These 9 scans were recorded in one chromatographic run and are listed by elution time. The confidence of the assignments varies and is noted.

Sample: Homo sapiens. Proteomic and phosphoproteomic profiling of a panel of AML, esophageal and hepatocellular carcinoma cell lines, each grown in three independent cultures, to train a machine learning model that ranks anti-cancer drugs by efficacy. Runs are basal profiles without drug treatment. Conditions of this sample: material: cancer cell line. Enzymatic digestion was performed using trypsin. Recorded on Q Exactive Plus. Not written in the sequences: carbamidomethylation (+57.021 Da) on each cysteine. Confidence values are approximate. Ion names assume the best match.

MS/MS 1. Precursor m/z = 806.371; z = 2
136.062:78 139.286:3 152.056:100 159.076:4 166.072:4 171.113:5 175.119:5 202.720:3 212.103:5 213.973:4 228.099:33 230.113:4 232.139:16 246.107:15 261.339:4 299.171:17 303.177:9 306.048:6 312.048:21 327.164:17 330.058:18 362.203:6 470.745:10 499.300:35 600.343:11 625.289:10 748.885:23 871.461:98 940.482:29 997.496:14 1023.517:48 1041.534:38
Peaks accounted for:
159.08,b2
171.11,internal VA
175.12,y1
212.10,internal QT-H2O
228.10,b3-H2O
230.11,internal QT
232.14,y2
246.11,b3
303.18,y3
327.16,b4-H2O
470.75,y10-H3PO4++
499.30,y5
600.34,y6
625.29,y12-H2O++
871.46,y9
940.48,y10-H3PO4
1041.53,y11-H3PO4
Top candidate: TGSVQTS[Phospho]PSSTPVAGR - 99%
Intensity explained: 50%
Observed mass: 1610.727 Da

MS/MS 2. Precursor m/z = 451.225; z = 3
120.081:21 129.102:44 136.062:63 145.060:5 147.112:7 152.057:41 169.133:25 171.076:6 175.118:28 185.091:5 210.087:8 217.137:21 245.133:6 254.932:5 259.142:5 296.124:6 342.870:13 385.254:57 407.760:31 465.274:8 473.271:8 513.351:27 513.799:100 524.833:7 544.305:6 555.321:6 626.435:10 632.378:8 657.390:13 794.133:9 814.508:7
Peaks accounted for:
145.06,b2
175.12,y1
342.87,y9+++
385.25,y3
407.76,y7++
465.27,y8++
513.35,y4
513.80,y9++
555.32,y10-H3PO4++
626.44,y5
814.51,y7
Top candidate: GST[Phospho]PDSTLKPLR - 95%
Intensity explained: 48%
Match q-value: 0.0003
Observed mass: 1350.653 Da

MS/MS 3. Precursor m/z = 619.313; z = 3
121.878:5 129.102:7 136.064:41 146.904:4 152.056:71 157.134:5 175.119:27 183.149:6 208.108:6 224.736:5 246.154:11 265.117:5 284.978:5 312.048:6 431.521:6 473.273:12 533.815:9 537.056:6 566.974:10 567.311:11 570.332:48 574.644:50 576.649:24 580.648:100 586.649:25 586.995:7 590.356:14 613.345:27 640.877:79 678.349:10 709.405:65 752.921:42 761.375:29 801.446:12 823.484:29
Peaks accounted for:
175.12,y1
533.82,y9++
586.65,prec-H3PO4+++
590.36,y10++
613.35,y5
640.88,y11++
709.41,y12++
752.92,y13++
801.45,y14++
823.48,y7
Top candidate: SS[Phospho]PSHTISRPIPMPIR - 70% / S[Phospho]SPSHTISRPIPMPIR - 25%
These differ only in where the modification sits.
Observed mass: 1854.917 Da

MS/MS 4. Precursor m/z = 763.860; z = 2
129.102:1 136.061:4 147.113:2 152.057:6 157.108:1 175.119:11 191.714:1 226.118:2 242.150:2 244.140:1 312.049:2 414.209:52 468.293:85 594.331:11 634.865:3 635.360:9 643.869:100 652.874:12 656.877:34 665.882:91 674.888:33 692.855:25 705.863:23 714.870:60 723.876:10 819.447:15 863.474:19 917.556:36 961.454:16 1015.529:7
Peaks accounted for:
157.11,y1-H2O
175.12,y1
244.14,b2
414.21,b4-H3PO4
468.29,y4
594.33,y6-H3PO4
714.87,prec-H3PO4++
917.56,y9-H3PO4
961.45,b9-H3PO4
1015.53,y9
Top candidate: RSTS[Phospho]PIIGS[Phospho]PPVR - 85% / something unlisted - 15%
Intensity explained: 42%
Observed mass: 1525.705 Da

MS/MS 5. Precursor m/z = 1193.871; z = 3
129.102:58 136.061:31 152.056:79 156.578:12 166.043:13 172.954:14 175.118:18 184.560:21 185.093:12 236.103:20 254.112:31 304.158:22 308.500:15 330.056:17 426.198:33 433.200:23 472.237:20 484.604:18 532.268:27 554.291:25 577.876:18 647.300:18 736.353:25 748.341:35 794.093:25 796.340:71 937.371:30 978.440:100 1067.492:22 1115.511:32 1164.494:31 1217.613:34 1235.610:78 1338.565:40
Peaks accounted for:
156.58,b3-NH3++
175.12,y1
304.16,y2
426.20,internal PGAAE
433.20,y3
472.24,internal PSSLS
532.27,y4
554.29,b6
647.30,y5
736.35,b8-H2O
748.34,y6
796.34,y14-H3PO4++
937.37,y16++
978.44,y8
1164.49,y9
1217.61,b13-H2O
1235.61,b13
1338.57,y11
Top candidate: EAKPGAAEPEVGVPSSLSPSS[Phospho]PSSSWTETDVEER - 60% / EAKPGAAEPEVGVPSSLSPSSPS[Phospho]SSWTETDVEER - 15% / EAKPGAAEPEVGVPSSLSPS[Phospho]SPSSSWTETDVEER - 5% / something unlisted - 20%
These differ only in where the modification sits.
Observed mass: 3578.591 Da

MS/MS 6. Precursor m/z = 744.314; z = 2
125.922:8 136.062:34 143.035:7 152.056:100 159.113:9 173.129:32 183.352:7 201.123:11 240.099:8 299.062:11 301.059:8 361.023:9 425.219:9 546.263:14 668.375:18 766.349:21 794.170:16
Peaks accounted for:
173.13,a2
201.12,b2
668.38,y6-H3PO4
766.35,y6
Top candidate: SLENPT[Phospho]PPFT[Phospho]PK - 50% / S[Phospho]LENPTPPFT[Phospho]PK - 10% / something unlisted - 40%
These differ only in where the modification sits.
Observed mass: 1486.613 Da

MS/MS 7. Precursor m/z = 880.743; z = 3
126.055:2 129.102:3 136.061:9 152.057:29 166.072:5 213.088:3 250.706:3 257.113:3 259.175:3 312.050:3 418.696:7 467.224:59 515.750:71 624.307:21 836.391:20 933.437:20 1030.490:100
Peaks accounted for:
213.09,internal PD
418.70,y8++
467.22,y9++
515.75,y10++
624.31,y6
836.39,y8
933.44,y9
1030.49,y10
Top candidate: S[Phospho]SSTGNLLDKDDLAIPPPDYGAASR - 20% / SS[Phospho]STGNLLDKDDLAIPPPDYGAASR - 15% / SSS[Phospho]TGNLLDKDDLAIPPPDYGAASR - 15% / SSST[Phospho]GNLLDKDDLAIPPPDYGAASR - 10% / something unlisted - 40%
These differ only in where the modification sits.
Observed mass: 2639.207 Da

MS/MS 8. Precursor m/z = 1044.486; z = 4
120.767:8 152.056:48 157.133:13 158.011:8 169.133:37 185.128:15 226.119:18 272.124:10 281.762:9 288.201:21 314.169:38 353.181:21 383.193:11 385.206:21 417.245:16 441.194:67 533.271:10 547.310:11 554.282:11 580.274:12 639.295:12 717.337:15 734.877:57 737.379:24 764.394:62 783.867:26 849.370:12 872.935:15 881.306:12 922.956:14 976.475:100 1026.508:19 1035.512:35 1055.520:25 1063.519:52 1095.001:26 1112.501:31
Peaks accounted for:
157.13,a2
185.13,b2
226.12,internal PQ
272.12,internal AEA
288.20,y2
314.17,b3
353.18,internal APSP
383.19,internal DLGP
385.21,b4
417.25,y3
441.19,internal PVED
554.28,internal PVEDL
639.30,internal PTPVED
734.88,y13-H3PO4++
737.38,b8
764.39,y6
783.87,y13++
922.96,y17-H3PO4++
976.48,y8
1035.51,y19-H3PO4++
Top candidate: LAEAPSPAPTPS[Phospho]PTPVEDLGPQTSTSPGRLS[Phospho]PDFAEELR - 40% / LAEAPSPAPT[Phospho]PSPTPVEDLGPQTSTSPGRLS[Phospho]PDFAEELR - 20% / LAEAPSPAPTPSPT[Phospho]PVEDLGPQTSTSPGRLS[Phospho]PDFAEELR - 20% / LAEAPS[Phospho]PAPTPSPTPVEDLGPQTSTSPGRLS[Phospho]PDFAEELR - 5%
These differ only in where the modification sits.
Observed mass: 4173.915 Da

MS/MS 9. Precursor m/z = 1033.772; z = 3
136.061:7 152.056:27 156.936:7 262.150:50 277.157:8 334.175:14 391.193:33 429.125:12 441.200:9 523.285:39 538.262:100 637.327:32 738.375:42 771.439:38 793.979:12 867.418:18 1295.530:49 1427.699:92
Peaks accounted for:
262.15,y2
334.18,b3
391.19,y3
538.26,y4
637.33,y5
738.38,y6
867.42,y7
1295.53,y11-H3PO4
Top candidate: YGLLANTEDPTEMASLDS[Phospho]DEETVFESR - 90%
Intensity explained: 57%
Observed mass: 3098.294 Da